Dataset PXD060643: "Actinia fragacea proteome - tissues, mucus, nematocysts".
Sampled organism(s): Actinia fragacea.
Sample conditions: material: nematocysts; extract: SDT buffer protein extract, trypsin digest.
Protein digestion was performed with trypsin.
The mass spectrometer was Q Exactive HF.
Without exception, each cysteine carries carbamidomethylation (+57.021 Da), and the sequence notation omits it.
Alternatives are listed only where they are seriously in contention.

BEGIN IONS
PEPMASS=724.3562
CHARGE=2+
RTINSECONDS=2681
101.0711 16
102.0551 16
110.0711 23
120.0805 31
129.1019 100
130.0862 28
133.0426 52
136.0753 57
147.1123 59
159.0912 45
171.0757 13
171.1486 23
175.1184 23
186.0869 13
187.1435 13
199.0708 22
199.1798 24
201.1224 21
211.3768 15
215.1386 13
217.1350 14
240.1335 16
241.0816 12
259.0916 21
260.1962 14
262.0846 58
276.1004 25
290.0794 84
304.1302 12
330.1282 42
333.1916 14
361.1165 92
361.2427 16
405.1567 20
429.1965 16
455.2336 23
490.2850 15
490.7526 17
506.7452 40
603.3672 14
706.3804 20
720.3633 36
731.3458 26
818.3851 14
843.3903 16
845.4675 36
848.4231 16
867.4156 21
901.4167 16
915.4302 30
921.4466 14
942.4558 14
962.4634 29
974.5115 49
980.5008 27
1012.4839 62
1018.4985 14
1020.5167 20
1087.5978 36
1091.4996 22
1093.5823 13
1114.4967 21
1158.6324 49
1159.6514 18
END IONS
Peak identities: 147.1123 = y1 +K, 260.1962 = y2 +I, 361.2427 = y3 +T, 490.2850 = y4 +Q(+0.98), 603.3672 = y5 +L, 845.4675 = y7 +NQ, 974.5115 = y8 +E, 1087.5978 = y9 +L, 1158.6324 = y10 +A, 290.0794 = b2 +CE, 361.1165 = b3 +A, 129.1019 = y1-18, 130.0862 = y1-17, 133.0426 = a1, 262.0846 = a2, 101.0711 = Imm-Q, 102.0551 = Imm-E
Peptide call: CEALENQLQ(+0.98)TIK
Reliability: 98%
Other contenders: nothing close
Elemental formula: C60H102N16O23S; Theoretical neutral mass: 1446.7024 Da; Share of listed intensity explained: 41%; Cleavages seen: 9 of 11; Measured neutral mass: 1446.698 Da